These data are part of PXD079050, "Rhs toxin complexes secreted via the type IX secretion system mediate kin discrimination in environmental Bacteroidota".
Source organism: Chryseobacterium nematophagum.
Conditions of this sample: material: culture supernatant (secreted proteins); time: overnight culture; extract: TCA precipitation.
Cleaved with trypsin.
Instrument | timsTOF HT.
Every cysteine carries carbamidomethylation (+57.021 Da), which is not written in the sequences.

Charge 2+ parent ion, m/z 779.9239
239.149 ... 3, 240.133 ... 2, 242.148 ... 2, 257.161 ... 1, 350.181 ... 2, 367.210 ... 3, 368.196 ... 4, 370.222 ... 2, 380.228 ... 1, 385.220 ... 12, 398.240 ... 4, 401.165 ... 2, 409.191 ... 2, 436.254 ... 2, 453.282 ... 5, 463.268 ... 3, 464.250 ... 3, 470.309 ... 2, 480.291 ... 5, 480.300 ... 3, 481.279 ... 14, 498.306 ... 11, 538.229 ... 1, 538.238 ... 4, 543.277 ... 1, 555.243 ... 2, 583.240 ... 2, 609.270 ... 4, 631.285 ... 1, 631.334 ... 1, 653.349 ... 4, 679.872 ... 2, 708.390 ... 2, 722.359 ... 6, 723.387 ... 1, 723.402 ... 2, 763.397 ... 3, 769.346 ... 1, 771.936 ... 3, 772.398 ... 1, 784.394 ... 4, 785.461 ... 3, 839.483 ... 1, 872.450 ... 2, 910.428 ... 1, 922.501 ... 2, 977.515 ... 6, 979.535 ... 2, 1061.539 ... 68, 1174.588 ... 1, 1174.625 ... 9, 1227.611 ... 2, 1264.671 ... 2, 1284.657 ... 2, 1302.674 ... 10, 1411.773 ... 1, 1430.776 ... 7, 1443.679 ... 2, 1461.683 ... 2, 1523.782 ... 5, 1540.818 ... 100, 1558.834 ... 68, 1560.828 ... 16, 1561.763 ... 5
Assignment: QKQIPEILAEMMK
Reliability: very high
Alternative assignments: none in contention
Calculated mass: 1557.8259 Da
Precursor error: +4.7 ppm
Bonds covered: 8 of 12
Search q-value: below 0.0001
Order not shown by the fragments: P5-I7, M11-K13
Annotated peaks:
239.149	b2-H2O
240.133	b2-NH3
257.161	b2
367.210	b3-H2O
368.196	b3-NH3
385.220	b3
409.191	y3
470.309	a4
480.291	b4-H2O
481.279	b4-NH3
498.306	b4
538.238	y4
609.270	y5
653.349	internal PEILAE
722.359	y6
1061.539	y9
1174.625	y10
1264.671	b11-NH3
1284.657	y11-H2O
1302.674	y11
1430.776	y12
1558.834	parent